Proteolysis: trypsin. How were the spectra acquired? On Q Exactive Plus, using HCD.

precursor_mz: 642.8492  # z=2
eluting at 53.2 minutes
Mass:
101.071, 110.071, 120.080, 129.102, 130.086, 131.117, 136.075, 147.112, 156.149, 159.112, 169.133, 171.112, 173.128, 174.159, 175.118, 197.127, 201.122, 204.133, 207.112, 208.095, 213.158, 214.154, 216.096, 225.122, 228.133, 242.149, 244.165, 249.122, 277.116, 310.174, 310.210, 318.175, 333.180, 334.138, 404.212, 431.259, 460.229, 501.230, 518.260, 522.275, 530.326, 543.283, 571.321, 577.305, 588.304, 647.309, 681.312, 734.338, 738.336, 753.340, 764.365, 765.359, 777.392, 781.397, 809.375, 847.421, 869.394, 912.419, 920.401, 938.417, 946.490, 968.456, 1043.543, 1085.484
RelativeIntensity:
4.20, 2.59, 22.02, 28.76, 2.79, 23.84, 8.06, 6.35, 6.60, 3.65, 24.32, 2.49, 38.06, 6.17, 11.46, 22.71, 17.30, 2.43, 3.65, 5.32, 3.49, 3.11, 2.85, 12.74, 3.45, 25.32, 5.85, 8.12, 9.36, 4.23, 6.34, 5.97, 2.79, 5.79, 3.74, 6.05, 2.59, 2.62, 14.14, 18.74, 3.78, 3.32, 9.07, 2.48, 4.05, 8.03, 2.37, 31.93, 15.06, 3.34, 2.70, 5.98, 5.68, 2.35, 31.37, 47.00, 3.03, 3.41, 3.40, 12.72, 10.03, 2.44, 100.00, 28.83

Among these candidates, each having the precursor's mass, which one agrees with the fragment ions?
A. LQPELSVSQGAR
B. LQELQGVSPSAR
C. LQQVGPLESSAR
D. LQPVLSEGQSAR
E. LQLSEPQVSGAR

LQPVLSEGQSAR, listed as D.

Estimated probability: 0.99
Peak labels: 175.118 is y1, 518.260 is y5, 647.309 is y6, 734.338 is y7, 847.421 is y8, 946.490 is y9, 1043.543 is y10, 522.275 is y10++, 242.149 is b2, 577.305 is y11-H2O++, 225.122 is b2-NH3, 214.154 is a2, 310.210 is internal-PVL, 101.071 is imm. Q